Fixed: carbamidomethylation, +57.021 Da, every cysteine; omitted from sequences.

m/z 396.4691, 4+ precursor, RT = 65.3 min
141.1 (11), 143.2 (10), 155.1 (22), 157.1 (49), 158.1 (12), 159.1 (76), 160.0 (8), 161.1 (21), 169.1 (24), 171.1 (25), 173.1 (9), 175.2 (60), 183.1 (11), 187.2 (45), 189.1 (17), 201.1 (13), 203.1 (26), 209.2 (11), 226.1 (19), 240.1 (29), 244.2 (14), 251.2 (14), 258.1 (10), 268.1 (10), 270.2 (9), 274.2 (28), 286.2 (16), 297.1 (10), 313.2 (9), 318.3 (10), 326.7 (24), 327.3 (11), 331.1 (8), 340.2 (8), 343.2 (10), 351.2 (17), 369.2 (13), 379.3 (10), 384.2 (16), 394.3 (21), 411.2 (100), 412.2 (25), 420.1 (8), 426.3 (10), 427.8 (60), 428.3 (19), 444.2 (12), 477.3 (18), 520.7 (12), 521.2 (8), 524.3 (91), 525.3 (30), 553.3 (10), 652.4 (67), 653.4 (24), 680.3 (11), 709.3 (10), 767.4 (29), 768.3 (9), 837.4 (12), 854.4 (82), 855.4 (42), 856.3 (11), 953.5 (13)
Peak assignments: 175.2 = y_1; 274.2 = y_2; 411.2 = y_3; 524.3 = y_4; 652.4 = y_5; 326.7 = y_5 2+; 767.4 = y_6; 384.2 = y_6 2+; 854.4 = y_7; 427.8 = y_7 2+; 953.5 = y_8; 477.3 = y_8 2+; 520.7 = y_9 2+; 157.1 = b_2; 286.2 = b_3; 343.2 = b_4; 394.3 = y_3-NH3; 268.1 = b_3-H2O; 258.1 = a_3; 412.2 = y_3 iso1; 653.4 = y_5 iso1; 768.3 = y_6 iso1; 855.4 = y_7 iso1
Best match: GVEGVTSVSDKLHVR
Certainty: 98%
Not ruled out: none found
PTMs: none | Precursor mass error: -0.1 ppm | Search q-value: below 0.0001 | Organism: Escherichia coli | Order taken from the database: G1-V2, V5-T6

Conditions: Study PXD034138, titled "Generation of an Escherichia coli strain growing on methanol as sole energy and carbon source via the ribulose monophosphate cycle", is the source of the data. The sample was sourced from Escherichia coli. Experimental condition: material: cells. Protease used: trypsin. Note that the instrument was Orbitrap Fusion Lumos. MS2 resolution: low (0.5 m/z tolerance).